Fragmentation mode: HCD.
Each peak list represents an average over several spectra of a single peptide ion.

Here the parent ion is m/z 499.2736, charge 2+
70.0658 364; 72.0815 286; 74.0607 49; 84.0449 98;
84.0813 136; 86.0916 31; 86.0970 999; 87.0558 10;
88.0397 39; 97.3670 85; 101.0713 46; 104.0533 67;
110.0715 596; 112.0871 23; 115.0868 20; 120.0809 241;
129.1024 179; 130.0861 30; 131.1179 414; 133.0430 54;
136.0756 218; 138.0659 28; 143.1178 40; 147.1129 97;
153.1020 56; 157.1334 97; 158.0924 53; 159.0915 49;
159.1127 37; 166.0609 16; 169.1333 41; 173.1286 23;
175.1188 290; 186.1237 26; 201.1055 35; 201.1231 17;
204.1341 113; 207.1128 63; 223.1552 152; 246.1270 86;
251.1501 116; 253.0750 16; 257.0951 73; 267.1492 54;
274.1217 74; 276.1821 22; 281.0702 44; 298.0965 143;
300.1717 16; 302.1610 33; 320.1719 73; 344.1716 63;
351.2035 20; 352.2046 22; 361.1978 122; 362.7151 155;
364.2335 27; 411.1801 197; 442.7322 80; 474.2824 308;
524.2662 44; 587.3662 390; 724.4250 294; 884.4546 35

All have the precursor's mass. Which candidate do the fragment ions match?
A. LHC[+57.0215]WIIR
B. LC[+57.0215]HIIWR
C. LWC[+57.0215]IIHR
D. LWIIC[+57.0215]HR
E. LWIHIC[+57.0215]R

B
b and y ions with a match: 6 for A, 11 for B, 4 for C, 4 for D and 4 for E.

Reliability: confident
Ion assignments: 86.0970 = imm L/I, 110.0715 = imm H, 112.0871 = imm R-17, 133.0430 = imm C(cam), 158.0924 = y1-17, 159.0915 = imm W, 175.1188 = y1, 223.1552 = internal HI-28, 246.1270 = a2, 251.1501 = internal HI, 274.1217 = b2, 298.0965 = internal C[+57.0215]H, 300.1717 = internal IW, 344.1716 = y2-17, 361.1978 = y2, 362.7151 = y5(2+), 364.2335 = internal HII, 411.1801 = b3, 442.7322 = y6(2+), 474.2824 = y3, 524.2662 = b4, 587.3662 = y4, 724.4250 = y5, 884.4546 = y6